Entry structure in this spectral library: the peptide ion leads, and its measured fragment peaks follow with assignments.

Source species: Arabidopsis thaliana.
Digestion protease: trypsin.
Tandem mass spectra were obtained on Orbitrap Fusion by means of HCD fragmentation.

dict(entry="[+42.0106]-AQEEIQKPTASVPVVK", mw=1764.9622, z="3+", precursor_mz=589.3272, peaks=[(101.071, 2888, "immonium Q"), (102.055, 372, "immonium E"), (113.021, 334), (114.055, 2510, "b1"), (117.573, 390), (120.080, 1520), (122.855, 386), (129.066, 380), (129.102, 3247, "y1-18"), (129.568, 415), (132.292, 423), (136.075, 1044), (147.076, 531), (147.113, 1797, "y1"), (150.965, 485), (157.062, 533), (181.634, 3049), (197.127, 1279, "int(VP)"), (207.113, 1376), (213.088, 573), (214.119, 735, "a2"), (225.122, 643), (227.104, 795), (227.456, 554), (228.169, 571, "y2-18"), (235.109, 683), (239.150, 1858), (240.134, 2241), (241.082, 2207, "int(EE-18)"), (242.113, 4192, "b2"), (242.150, 1394, "int(IQ)"), (246.180, 1997, "y2"), (257.160, 684, "int(QK)"), (258.108, 2316, "int(QE)"), (259.092, 1053, "int(EE)"), (263.105, 1169), (296.195, 838, "int(VPV)"), (352.115, 538), (369.141, 938, "int(QEE-18)"), (370.127, 1089), (371.156, 2120, "b3"), (383.115, 554), (387.152, 1345, "int(QEE)"), (405.173, 562), (442.303, 6982, "y4"), (449.273, 2493, "y9^2"), (456.248, 668, "int(PTASV)"), (458.259, 1686), (483.217, 623), (489.677, 531), (500.200, 1899, "b4"), (513.322, 2903, "y10^2"), (521.304, 593), (525.184, 1395), (539.643, 1136), (539.975, 1316), (541.370, 684, "y5"), (543.286, 762), (545.643, 1790), (558.267, 673), (568.340, 715, "y11-18^2"), (568.840, 1438, "y11-17^2"), (584.338, 813), (610.283, 662), (628.411, 1089), (633.891, 1429, "y12^2"), (634.382, 644), (689.404, 1161, "y13-18^2"), (698.413, 2659, "y13^2"), (699.438, 1322, "y7"), (715.373, 626), (738.389, 713), (753.936, 796, "y14-18^2"), (754.429, 1445, "y14-17^2"), (762.939, 2129, "y14^2"), (800.488, 2074, "y8"), (818.454, 1517, "y15-17^2"), (830.401, 1206), (879.524, 1464, "y9-18"), (897.541, 10000, "y9"), (1025.630, 1096, "y10")])
Confidence: 0.99

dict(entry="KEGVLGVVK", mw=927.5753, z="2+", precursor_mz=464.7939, peaks=[(84.044, 1121, "immonium E-18"), (84.081, 10000, "immonium K-17"), (86.096, 1272, "immonium L/I"), (89.223, 307), (101.107, 530, "a1"), (102.055, 1455, "immonium E"), (110.072, 391), (112.076, 267), (113.071, 359), (120.081, 2710), (124.039, 578), (124.427, 249), (129.102, 8296, "y1-18"), (130.086, 2197, "y1-17"), (134.133, 283), (141.066, 1929), (147.113, 3440, "y1"), (157.096, 267), (159.076, 2479), (159.091, 386), (163.461, 298), (171.149, 1394), (175.119, 754), (181.627, 856), (183.149, 421), (187.071, 1472), (188.218, 278), (199.072, 288), (199.145, 445), (205.097, 310), (207.113, 1328), (213.122, 467), (228.171, 310, "y2-18"), (240.134, 951, "b2-18"), (241.117, 411, "b2-17"), (246.182, 2671, "y2"), (258.145, 539, "b2"), (261.156, 549), (270.181, 808, "int(GVL)"), (282.708, 256), (286.139, 807, "int(EGV)"), (288.202, 397), (305.156, 288), (327.205, 701, "int(GVLG)"), (342.676, 487), (345.250, 323, "y3"), (393.204, 458), (393.699, 289), (397.206, 486, "b4-17"), (398.276, 363), (402.272, 1160, "y4"), (412.703, 557), (414.233, 514, "b4"), (421.710, 487), (425.264, 930), (426.271, 1051), (438.233, 582), (456.281, 2090, "p-17^2"), (515.355, 1469, "y5"), (527.319, 994, "b5"), (555.316, 596), (567.317, 369, "b6-17"), (584.338, 1309, "b6"), (627.324, 438), (655.415, 636, "a7"), (659.366, 355), (666.379, 444, "b7-17"), (671.445, 3833, "y7"), (683.409, 2273, "b7"), (684.343, 1398), (730.413, 856), (782.479, 958, "b8"), (800.487, 3269, "y8"), (842.411, 1159), (906.026, 309)])
Confidence: 0.99

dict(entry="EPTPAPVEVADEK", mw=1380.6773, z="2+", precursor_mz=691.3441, peaks=[(92.374, 184), (98.492, 199), (99.311, 236), (101.393, 249), (105.374, 261), (110.071, 469), (115.005, 316), (129.102, 276, "y1-18"), (141.101, 765, "int(PA-28)"), (143.585, 306), (143.598, 316), (147.113, 475, "y1"), (169.097, 1108, "int(PA)"), (169.133, 500), (171.112, 714, "int(VA)"), (181.098, 547), (181.634, 1536), (199.107, 898, "a2"), (209.092, 707, "b2-18"), (217.356, 416), (252.132, 550), (258.144, 731, "y2-18"), (276.155, 1562, "y2"), (310.140, 667, "b3-18"), (326.170, 910, "int(PVE)"), (363.166, 1748), (379.198, 951), (385.386, 442), (389.184, 737), (407.192, 1058, "b4-18"), (416.343, 359), (425.239, 458, "int(PVEV)"), (443.729, 3445, "y8^2"), (450.235, 591), (462.221, 1225, "y4"), (478.234, 763, "b5-18"), (479.250, 748, "y9^2"), (527.776, 1434, "y10^2"), (561.287, 1394, "y5"), (578.301, 492, "y11^2"), (611.304, 1321, "int(PVEVAD)"), (666.075, 414), (789.402, 646, "y7"), (886.452, 10000, "y8"), (908.438, 484), (957.489, 1520, "y9"), (1054.541, 3643, "y10"), (1155.594, 722, "y11")])
Confidence: 0.99